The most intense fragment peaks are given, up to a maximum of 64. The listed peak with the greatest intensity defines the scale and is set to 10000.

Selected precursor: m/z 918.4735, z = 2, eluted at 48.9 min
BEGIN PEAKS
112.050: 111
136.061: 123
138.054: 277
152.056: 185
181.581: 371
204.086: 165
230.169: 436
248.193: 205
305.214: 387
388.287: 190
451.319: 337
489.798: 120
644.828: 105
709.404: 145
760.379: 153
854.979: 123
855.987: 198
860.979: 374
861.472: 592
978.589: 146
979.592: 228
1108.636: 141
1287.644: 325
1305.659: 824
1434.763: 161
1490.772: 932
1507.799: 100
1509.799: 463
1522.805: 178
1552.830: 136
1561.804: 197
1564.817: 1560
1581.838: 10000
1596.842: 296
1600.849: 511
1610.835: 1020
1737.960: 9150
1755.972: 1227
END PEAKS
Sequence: (+304.21)-S(+79.97)QEELREEK(+304.21)
Confidence: probable
Calculated monoisotopic mass: 1834.9323 Da
Matched intensity: 5%
Bonds covered: 3 of 8
Protein: Afadin (Afdn, Q9QZQ1)
Residues: 1275-1283
Species: Mus musculus
Observed mass: 1834.932 Da
Stretches of unproven order: S1-E4, L5-R6
Peaks accounted for:
mz,ion
305.214,tag ion
451.319,y1+
1287.644,b8-H3PO4+
760.379,b4-H3PO4+
978.589,y5+
709.404,y3+
489.798,y5++

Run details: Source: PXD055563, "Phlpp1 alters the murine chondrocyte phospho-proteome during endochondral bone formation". Material from Mus musculus was analysed. The digestion used trypsin. Mass spectrometer used: Orbitrap Fusion Lumos.